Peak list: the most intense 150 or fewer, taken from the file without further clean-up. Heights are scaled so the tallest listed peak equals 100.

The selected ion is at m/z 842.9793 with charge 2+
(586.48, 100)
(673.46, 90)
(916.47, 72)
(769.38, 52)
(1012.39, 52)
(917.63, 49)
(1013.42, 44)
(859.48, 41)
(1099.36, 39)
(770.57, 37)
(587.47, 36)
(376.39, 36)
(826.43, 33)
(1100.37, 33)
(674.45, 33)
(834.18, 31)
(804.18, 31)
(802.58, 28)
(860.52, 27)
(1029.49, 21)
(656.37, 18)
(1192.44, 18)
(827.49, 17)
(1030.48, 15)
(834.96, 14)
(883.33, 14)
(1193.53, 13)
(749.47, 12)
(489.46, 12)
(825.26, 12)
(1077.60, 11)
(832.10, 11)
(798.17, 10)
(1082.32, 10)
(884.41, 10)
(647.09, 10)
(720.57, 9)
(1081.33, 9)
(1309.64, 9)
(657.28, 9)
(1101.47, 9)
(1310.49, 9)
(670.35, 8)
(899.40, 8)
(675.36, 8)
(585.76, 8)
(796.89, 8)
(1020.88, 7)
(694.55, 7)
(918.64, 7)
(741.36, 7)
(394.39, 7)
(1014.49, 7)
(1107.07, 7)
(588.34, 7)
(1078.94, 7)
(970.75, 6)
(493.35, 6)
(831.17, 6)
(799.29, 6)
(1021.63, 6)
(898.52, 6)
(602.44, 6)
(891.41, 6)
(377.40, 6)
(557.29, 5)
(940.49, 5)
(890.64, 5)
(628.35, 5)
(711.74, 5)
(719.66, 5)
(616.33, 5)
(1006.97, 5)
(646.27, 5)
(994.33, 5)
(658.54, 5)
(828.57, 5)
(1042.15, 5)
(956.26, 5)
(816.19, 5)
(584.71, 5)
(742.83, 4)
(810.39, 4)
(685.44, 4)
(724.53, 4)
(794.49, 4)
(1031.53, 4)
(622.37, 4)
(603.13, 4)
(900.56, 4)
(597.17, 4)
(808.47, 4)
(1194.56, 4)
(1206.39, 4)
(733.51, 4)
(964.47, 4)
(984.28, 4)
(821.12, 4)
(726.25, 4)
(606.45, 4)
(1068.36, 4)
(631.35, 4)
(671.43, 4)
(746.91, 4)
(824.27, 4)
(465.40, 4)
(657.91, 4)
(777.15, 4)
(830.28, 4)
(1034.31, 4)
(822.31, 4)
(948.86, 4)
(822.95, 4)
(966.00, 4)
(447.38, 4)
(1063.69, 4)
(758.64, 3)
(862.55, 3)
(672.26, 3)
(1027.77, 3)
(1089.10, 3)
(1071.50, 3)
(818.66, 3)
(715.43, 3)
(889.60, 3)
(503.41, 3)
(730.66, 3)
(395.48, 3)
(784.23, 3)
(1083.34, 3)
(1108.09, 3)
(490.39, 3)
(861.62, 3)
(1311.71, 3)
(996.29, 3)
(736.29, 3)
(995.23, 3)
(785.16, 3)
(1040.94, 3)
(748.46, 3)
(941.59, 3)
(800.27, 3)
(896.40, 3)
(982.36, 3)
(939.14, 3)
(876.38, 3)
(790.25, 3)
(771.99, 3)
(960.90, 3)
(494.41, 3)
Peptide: VFFVYIGGESPLK[+229.1629]
Confidence in the match: 0.99
Elemental formula: C80[13C]4H126N15[15N]O20
Calculated mass: 1683.9439 Da
Precursor error: +0.1 ppm
Bonds covered: 9 of 12
Protein: Protein disulfide-isomerase TMX3 (Tmx3, Q8BXZ1)
Position in protein: 155-167
Organism: Mus musculus
Precursor neutral mass: 1683.944 Da
Peak annotations:
376.39	y1
377.40	y1 M+1
489.46	y2
490.39	y2 M+1
493.35	b4
494.41	b4 M+1
586.48	y3
587.47	y3 M+1
628.35	a5
656.37	b5
657.28	b5 M+1
673.46	y4
674.45	y4 M+1
769.38	b6
802.58	y5
808.47	b7-H2O
826.43	b7
827.49	b7 M+1
834.18	p-H2O²⁺
859.48	y6
860.52	y6 M+1
883.33	b8
884.41	b8 M+1
898.52	y7-H2O
899.40	y7-NH3
900.56	y7-NH3 M+1
916.47	y7
917.63	y7 M+1
1012.39	b9
1029.49	y8
1030.48	y8 M+1
1099.36	b10
1100.37	b10 M+1
1192.44	y9
1193.53	y9 M+1
1309.64	b12
1310.49	b12 M+1

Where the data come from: Derived from Mus musculus. Experimental condition: strain: C2C12; material: myoblast cells; treatment: APEX-galectin-1 proximity labeling; extract: streptavidin enrichment of biotinylated proteins. Enzyme used for proteolysis: trypsin. Instrument: Orbitrap Fusion, CID. Fragment m/z values are accurate only to about 0.5.